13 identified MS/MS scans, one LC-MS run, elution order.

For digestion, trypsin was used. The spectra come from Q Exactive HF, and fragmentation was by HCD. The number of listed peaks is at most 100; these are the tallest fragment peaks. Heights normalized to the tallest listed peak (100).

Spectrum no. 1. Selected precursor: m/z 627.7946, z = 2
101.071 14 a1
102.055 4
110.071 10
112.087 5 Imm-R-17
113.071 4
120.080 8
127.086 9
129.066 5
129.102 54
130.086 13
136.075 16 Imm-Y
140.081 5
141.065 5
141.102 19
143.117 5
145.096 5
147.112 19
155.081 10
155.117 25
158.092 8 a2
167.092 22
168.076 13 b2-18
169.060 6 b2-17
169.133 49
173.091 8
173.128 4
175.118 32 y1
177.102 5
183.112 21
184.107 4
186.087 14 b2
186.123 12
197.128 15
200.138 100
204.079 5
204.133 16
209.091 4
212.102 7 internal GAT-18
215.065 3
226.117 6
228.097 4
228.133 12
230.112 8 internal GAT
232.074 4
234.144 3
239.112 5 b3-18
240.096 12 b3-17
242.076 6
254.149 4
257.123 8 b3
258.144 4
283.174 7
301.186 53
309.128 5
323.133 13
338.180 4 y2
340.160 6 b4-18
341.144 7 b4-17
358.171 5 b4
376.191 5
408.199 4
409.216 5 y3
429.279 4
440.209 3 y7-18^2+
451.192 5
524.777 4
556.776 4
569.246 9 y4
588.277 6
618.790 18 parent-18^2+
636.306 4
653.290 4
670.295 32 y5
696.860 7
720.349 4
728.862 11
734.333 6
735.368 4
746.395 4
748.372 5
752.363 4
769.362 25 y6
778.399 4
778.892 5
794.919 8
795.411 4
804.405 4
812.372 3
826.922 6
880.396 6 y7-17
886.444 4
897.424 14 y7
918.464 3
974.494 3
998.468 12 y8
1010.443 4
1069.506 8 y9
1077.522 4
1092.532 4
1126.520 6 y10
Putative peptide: QGATQVTC[Carbamidomethyl]AYR
Est. probability: 99%

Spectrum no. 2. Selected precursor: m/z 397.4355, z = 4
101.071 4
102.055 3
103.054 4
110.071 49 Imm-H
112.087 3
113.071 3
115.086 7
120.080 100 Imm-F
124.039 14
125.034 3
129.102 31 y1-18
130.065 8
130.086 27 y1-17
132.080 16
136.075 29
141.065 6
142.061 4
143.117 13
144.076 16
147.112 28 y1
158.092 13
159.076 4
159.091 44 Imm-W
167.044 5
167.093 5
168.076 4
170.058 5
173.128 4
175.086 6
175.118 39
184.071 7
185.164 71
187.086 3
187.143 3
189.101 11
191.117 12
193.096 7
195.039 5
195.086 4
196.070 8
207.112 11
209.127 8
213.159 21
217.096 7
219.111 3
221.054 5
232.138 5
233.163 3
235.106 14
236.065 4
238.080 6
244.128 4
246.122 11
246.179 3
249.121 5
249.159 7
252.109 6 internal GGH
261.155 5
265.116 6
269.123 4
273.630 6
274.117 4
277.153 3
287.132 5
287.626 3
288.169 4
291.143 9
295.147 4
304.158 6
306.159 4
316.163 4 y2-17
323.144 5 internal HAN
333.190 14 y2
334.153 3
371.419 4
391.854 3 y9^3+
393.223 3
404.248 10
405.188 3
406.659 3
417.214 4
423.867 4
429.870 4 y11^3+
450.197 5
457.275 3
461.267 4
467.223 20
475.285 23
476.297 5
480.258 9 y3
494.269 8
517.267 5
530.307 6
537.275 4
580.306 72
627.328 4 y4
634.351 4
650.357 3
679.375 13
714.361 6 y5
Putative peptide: NNAGGHANHSFFWK
Est. probability: 99%

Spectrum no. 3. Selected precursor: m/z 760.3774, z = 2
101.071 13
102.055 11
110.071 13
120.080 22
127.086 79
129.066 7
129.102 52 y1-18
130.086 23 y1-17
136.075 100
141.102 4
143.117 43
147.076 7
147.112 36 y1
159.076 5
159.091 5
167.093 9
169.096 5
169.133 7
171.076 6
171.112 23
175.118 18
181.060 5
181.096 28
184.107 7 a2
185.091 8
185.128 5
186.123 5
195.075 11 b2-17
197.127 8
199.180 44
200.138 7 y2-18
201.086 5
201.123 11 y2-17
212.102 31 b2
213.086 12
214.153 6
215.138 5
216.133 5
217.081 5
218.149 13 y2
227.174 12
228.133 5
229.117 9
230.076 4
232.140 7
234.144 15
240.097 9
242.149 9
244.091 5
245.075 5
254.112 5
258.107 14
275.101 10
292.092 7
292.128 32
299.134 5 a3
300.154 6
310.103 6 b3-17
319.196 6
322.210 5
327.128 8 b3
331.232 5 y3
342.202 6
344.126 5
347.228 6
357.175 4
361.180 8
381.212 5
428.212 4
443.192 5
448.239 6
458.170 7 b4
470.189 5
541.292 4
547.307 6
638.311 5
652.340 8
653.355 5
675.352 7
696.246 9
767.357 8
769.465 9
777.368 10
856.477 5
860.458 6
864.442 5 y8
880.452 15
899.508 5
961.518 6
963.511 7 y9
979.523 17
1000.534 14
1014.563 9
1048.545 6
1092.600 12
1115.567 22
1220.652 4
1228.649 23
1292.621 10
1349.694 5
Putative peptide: NPDMVVM[Oxidation]DSAIIAK
Est. probability: 90%
Looks chimeric with: LIDQSTAEIVETAK (2+), giving 227.17 = b2; 319.20 = y3; 342.20 = b3; 448.24 = y4; 547.31 = y5; 961.52 = y9; 1048.55 = y10

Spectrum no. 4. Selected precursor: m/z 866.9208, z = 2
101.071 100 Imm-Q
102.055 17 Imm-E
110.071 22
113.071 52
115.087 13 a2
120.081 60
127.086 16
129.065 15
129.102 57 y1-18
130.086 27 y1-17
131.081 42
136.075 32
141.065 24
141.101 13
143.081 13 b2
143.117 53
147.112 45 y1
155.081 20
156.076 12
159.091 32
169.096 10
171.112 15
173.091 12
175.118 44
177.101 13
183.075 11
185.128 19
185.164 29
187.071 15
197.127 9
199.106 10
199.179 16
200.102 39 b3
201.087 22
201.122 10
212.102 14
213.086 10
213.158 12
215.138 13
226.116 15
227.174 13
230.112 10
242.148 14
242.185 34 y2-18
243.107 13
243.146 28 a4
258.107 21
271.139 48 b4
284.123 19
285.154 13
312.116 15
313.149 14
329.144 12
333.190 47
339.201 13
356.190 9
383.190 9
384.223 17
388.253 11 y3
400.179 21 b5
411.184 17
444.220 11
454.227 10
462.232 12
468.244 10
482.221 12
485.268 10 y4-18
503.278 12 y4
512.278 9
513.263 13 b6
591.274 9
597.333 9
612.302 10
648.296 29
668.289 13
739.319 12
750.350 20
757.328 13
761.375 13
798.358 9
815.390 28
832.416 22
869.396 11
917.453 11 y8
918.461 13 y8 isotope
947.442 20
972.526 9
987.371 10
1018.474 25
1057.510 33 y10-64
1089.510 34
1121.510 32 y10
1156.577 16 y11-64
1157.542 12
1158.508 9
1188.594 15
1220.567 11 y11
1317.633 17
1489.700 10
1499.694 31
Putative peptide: AAGAELVGM[Oxidation]DDLADQIK
Est. probability: 99%

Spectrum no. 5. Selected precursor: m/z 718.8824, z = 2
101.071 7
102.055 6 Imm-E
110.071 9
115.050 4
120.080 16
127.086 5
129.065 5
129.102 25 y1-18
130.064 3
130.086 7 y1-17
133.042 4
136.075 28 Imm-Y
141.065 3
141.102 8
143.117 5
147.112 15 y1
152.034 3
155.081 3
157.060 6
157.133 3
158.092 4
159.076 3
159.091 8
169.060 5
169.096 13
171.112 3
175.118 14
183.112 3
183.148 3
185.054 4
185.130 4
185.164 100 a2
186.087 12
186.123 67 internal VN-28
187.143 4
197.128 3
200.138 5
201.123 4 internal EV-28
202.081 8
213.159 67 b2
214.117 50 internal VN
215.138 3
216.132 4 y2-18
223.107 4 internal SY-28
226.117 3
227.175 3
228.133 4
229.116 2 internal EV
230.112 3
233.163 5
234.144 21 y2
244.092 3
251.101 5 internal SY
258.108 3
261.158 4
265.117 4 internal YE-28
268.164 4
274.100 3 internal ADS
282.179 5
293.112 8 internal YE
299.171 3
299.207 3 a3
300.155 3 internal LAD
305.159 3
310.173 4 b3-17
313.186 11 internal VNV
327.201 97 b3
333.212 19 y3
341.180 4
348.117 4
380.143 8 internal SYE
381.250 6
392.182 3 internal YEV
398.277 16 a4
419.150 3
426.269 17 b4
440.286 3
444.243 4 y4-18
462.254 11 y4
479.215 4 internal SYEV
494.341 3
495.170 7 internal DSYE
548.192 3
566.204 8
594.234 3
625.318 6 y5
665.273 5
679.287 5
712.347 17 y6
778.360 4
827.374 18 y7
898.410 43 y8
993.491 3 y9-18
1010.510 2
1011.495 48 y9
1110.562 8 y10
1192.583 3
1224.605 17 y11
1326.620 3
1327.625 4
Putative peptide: LVNVLADSYEVSK
Est. probability: 99%

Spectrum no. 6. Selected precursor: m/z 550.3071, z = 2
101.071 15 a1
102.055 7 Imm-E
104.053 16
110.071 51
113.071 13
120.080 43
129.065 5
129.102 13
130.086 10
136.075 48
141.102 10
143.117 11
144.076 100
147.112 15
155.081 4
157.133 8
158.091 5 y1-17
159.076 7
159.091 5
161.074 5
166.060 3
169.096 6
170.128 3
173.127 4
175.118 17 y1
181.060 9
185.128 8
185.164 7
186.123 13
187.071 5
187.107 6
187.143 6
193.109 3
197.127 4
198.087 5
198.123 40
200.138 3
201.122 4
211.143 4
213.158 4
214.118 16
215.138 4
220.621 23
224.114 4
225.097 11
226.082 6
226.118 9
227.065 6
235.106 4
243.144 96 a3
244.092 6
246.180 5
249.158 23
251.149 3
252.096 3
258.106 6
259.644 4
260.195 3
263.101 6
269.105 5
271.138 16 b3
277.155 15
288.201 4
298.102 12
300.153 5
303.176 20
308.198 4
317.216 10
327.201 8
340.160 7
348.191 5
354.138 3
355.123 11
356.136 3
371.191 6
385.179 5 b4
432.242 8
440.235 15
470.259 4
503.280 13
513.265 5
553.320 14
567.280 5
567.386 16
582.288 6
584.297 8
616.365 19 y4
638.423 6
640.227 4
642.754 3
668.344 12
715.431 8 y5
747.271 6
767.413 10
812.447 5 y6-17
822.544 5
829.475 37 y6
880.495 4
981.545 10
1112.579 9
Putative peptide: QAANVRERR
Est. probability: 95%

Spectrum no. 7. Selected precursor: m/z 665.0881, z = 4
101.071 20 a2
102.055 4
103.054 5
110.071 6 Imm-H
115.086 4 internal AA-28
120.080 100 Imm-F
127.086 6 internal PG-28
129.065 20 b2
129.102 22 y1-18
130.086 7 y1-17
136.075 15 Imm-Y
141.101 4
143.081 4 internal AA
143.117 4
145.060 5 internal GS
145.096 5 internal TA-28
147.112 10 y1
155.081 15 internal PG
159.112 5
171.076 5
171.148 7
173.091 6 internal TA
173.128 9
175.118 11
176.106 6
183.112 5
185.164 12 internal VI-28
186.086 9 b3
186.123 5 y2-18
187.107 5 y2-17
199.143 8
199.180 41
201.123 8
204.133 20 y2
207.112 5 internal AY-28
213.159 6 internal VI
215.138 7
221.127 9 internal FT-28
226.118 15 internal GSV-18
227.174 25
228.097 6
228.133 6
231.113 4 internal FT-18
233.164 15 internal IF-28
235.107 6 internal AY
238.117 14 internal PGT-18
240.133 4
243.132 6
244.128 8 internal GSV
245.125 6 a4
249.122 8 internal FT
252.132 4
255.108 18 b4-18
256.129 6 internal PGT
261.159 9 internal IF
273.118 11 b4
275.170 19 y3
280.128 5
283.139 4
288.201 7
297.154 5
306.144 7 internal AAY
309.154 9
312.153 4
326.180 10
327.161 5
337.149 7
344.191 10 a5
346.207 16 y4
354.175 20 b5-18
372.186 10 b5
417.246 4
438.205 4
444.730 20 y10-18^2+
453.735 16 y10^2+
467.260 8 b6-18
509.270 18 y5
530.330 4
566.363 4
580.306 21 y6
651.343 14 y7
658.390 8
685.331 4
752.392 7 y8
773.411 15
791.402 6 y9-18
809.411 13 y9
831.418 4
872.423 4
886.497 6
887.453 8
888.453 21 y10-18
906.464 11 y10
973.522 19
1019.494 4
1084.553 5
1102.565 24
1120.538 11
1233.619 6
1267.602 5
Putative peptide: GAGSVIFTSTFVGHTAAFPGTAAYAAGK
Est. probability: 99%

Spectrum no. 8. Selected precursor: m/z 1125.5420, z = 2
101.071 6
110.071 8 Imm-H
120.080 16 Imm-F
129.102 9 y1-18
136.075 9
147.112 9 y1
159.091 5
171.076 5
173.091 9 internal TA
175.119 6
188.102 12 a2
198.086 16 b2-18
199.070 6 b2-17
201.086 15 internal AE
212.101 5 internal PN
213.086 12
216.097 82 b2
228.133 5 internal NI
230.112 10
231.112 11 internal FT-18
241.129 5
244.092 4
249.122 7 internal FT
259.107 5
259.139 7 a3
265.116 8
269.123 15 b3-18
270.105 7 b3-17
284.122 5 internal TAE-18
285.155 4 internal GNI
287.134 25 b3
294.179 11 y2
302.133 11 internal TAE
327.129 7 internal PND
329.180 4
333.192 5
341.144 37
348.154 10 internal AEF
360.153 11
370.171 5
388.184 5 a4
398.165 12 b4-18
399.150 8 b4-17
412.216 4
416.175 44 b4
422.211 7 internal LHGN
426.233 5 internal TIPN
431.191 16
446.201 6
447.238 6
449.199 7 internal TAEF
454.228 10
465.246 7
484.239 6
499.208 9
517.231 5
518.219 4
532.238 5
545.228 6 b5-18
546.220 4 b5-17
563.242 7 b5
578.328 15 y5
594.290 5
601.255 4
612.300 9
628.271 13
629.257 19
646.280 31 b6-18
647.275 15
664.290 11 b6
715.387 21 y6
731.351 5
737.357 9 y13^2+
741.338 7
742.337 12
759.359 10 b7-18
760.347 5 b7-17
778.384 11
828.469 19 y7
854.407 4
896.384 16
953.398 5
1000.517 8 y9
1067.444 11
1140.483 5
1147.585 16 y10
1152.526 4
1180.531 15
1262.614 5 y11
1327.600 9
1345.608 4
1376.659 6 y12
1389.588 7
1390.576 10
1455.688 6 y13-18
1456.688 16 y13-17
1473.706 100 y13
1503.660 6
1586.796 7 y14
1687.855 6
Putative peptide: NTAEFTIPNDFGDLHGNIFK
Est. probability: 99%

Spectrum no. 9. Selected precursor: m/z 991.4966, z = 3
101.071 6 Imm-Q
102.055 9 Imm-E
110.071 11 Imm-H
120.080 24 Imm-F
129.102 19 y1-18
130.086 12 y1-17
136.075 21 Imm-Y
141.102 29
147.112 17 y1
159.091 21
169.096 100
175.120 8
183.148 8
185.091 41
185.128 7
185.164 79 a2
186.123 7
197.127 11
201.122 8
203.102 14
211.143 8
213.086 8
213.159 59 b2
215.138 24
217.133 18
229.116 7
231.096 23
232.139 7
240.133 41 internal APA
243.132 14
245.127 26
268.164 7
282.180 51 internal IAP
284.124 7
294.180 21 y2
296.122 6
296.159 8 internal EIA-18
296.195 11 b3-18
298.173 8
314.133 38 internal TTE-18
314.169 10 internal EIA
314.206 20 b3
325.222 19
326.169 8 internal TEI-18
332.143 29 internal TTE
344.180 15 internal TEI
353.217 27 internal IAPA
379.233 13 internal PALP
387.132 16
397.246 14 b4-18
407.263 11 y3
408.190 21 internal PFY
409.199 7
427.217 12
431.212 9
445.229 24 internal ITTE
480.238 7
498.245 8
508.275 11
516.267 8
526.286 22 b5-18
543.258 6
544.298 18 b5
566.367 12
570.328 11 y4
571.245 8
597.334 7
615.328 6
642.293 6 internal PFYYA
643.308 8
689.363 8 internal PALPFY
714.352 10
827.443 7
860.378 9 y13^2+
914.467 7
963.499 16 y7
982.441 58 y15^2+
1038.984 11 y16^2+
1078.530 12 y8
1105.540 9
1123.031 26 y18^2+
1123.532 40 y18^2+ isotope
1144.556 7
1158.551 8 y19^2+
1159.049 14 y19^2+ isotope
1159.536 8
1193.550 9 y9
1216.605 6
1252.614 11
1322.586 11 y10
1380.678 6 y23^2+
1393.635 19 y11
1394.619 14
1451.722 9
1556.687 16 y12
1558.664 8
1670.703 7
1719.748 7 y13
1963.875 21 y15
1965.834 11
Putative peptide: VITTEIAPALPFYYAEDDHQQYLFK
Est. probability: 99%

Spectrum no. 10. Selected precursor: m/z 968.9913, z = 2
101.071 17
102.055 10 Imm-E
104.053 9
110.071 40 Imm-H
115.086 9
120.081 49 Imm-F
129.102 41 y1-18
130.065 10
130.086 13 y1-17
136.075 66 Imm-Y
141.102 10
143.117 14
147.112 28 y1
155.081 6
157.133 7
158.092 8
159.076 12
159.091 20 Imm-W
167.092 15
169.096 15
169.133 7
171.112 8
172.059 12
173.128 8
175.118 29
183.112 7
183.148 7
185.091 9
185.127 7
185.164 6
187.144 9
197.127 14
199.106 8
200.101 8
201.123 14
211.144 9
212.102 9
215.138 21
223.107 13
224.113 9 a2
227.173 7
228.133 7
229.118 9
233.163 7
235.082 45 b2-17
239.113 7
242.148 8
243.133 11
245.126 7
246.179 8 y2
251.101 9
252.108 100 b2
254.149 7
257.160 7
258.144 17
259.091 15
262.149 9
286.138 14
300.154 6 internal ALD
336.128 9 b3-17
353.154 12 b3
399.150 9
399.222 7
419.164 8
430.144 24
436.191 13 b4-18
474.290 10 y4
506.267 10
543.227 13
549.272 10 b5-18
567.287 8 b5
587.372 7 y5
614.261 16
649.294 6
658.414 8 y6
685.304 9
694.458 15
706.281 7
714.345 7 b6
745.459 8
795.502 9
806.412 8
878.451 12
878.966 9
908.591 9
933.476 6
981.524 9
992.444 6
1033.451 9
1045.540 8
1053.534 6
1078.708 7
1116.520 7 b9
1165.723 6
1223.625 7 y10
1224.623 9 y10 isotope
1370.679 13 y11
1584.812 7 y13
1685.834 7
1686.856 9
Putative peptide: NHTTIFSEWYALDLVK
Est. probability: 99%

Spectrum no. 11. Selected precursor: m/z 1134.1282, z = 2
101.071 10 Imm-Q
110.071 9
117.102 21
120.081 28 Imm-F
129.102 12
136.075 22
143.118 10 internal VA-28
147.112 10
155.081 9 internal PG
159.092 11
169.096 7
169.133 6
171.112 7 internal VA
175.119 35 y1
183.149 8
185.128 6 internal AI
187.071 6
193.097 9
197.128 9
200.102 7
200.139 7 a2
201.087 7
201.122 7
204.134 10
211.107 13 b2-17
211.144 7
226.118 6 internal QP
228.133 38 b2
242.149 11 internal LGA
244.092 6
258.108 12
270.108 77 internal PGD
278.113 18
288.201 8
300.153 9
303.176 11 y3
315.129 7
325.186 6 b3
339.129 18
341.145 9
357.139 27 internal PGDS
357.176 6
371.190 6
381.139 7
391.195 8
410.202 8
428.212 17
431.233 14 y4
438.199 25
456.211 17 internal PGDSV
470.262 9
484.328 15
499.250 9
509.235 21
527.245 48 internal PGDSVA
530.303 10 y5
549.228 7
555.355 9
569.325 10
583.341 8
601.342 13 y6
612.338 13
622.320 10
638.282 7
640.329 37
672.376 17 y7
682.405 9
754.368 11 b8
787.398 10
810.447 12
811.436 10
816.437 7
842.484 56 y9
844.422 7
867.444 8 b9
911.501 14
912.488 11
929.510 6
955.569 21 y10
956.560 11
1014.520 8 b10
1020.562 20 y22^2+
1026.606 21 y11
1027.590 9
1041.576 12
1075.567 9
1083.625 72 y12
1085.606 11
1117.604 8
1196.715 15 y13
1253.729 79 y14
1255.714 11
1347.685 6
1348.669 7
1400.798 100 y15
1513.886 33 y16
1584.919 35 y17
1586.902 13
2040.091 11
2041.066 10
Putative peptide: VQPGDSVAIFGLGAIGLAAVQGAR
Est. probability: 99%

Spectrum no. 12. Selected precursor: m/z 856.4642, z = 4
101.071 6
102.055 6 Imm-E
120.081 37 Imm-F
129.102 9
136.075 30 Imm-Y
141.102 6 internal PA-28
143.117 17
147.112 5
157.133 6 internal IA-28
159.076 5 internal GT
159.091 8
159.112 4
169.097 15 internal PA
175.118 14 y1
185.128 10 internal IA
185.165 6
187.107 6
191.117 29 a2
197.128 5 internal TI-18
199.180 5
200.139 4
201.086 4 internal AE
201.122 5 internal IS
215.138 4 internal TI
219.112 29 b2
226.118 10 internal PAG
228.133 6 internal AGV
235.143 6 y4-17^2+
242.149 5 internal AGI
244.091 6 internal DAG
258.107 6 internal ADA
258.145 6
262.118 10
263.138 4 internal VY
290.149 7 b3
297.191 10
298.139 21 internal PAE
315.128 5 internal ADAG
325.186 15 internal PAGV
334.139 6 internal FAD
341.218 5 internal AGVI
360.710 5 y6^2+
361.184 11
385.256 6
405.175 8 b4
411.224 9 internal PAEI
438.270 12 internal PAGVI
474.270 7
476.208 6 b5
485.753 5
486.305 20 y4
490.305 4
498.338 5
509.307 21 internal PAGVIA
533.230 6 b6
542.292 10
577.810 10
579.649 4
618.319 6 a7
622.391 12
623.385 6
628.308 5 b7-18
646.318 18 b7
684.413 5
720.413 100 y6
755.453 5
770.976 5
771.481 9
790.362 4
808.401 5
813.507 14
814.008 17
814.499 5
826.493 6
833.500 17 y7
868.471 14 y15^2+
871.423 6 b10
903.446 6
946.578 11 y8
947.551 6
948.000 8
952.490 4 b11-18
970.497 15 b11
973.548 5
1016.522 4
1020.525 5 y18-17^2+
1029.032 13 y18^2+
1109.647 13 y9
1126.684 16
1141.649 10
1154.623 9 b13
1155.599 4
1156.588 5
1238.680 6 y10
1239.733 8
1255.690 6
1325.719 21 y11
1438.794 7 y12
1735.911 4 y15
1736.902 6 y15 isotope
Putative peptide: AFADAGIPAGVIALVYGTPAEISEYLIPHPTIR
Est. probability: 99%

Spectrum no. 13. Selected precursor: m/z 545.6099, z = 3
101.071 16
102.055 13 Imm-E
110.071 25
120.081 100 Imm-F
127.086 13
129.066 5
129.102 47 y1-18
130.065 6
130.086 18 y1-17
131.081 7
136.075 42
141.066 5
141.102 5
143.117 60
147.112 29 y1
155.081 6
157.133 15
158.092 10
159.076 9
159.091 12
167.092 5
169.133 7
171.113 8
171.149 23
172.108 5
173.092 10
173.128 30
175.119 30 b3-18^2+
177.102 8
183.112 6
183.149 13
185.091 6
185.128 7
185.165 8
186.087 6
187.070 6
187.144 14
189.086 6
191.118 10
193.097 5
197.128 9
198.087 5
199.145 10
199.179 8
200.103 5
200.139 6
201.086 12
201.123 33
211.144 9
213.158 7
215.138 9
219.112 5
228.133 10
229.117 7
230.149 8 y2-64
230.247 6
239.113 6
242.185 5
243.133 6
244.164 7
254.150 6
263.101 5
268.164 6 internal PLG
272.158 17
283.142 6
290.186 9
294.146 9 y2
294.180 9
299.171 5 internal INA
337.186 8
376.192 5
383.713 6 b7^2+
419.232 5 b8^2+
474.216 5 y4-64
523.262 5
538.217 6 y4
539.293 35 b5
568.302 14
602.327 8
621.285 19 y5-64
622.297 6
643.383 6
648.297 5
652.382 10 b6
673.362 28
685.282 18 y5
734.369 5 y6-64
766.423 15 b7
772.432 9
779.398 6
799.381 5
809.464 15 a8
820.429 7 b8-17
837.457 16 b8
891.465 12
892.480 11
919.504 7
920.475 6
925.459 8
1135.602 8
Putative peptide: RPLGDINAIFDEM[Oxidation]K
Est. probability: 99%